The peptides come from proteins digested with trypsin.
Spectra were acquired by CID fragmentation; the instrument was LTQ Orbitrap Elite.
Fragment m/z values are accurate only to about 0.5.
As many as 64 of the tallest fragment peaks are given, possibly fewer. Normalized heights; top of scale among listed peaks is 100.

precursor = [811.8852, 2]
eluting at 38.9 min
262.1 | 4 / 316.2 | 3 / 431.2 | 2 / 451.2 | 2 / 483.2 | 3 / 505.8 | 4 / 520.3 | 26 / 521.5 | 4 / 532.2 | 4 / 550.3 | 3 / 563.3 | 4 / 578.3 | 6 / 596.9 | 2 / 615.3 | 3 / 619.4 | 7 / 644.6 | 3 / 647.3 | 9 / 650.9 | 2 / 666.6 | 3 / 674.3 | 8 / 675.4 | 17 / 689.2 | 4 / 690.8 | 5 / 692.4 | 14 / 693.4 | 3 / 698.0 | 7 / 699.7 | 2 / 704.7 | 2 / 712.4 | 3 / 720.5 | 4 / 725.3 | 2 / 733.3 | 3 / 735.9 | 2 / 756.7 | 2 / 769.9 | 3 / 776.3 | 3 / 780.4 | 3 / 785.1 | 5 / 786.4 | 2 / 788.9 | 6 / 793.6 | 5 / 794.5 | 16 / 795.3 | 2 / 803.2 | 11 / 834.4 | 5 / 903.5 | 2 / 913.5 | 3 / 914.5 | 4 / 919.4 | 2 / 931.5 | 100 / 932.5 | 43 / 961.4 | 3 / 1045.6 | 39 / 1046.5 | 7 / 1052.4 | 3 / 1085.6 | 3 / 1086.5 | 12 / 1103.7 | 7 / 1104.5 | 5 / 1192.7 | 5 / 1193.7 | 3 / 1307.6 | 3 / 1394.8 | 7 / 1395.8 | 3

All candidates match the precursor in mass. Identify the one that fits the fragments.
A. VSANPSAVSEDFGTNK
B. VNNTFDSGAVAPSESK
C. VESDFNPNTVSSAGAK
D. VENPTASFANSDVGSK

The peptide is VESDFNPNTVSSAGAK (C). Series b and y, matched ions: 0 for A, 1 for B, 18 for C and 4 for D.

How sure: firm, 99%
Peak labels:
ion	m/z
y10	931.5
y10 iso1	932.5
y11	1045.6
y6	520.3
b6-17	675.4
b6	692.4
b10-17	1086.5
precursor-18^2	803.2
b6-18	674.3
y7	619.4
y14^2	698.0
b10	1103.7
y14	1394.8
y11 iso1	1046.5
b5	578.3
y9	834.4
y12	1192.7
b10 iso1	1104.5
y10-17	914.5
y8	720.5
y10-18	913.5
b6 iso1	693.4
y13	1307.6
y14 iso1	1395.8
a5	550.3
b10-18	1085.6
y12 iso1	1193.7
b3	316.2
y12^2	596.9
b4	431.2
b8	903.5